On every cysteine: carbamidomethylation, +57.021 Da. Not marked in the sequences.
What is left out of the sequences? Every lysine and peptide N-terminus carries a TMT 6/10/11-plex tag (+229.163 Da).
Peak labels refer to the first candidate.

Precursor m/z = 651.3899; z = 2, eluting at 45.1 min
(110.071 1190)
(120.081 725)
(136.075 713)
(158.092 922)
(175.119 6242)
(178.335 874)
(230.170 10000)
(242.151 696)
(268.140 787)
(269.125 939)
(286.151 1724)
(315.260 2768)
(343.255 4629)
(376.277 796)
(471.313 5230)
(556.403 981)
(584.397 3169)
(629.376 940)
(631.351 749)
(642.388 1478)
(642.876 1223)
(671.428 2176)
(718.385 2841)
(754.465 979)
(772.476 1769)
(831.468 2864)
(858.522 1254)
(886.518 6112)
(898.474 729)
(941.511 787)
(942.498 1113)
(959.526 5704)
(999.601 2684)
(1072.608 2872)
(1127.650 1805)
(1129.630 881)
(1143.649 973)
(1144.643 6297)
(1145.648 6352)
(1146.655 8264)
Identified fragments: y1-17 158.092 | y1 175.119 | whole tag 230.170 | int. QI 242.151 | y2-17 286.151 | a1 315.260 | b1 343.255 | b2 471.313 | a3 556.403 | b3 584.397 | y5 631.351 | precursor-18(2+) 642.388 | precursor-17(2+) 642.876 | b4 671.428 | y6 718.385 | b5-18 754.465 | b5 772.476 | y7 831.468 | a6 858.522 | b6 886.518 | y8-18 941.511 | y8-17 942.498 | y8 959.526 | b7 999.601
Call: LQISTNLQR 0.99
Molecular formula: C53[13C]4H101N16[15N]O17
Precursor mass error: -1.0 ppm
Explained intensity: 66%
Bond coverage: 8 of 8
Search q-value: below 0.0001
Neutral mass: 1300.765 Da
Stretches of unproven order: none

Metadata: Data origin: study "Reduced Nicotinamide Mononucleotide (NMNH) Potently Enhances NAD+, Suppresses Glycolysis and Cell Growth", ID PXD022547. Derived from Homo sapiens. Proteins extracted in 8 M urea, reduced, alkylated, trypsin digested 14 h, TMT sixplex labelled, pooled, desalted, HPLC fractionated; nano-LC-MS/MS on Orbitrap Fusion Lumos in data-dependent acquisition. Protein digestion was performed with trypsin. MS/MS on Orbitrap Fusion Lumos, fragmentation by HCD.